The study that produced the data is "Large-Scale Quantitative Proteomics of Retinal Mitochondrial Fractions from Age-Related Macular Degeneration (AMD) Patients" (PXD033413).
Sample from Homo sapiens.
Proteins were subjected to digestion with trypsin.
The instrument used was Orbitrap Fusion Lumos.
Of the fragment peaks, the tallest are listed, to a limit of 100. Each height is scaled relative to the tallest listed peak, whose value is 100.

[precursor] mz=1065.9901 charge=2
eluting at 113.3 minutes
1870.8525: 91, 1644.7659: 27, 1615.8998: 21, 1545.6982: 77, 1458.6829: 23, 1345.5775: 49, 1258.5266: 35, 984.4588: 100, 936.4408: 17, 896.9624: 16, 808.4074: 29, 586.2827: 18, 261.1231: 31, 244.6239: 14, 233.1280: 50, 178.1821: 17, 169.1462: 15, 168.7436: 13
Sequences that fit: {"YPPEVSISGYDDNWYLGR": "90%"}
Formula: C98H135N23O31; Theoretical neutral mass: 2129.9694 Da; Share of listed intensity explained: 77%; Bonds covered: 7 of 17; Protein's organism: Homo sapiens; Precursor neutral mass: 2129.966 Da
Fragment assignments: y17^2 (984.4588) | y16 (1870.8525) | y13 (1545.6982) | a2 (233.1280) | y11 (1345.5775) | b2 (261.1231) | y6 (808.4074) | y14 (1644.7659) | y12 (1458.6829) | b5 (586.2827)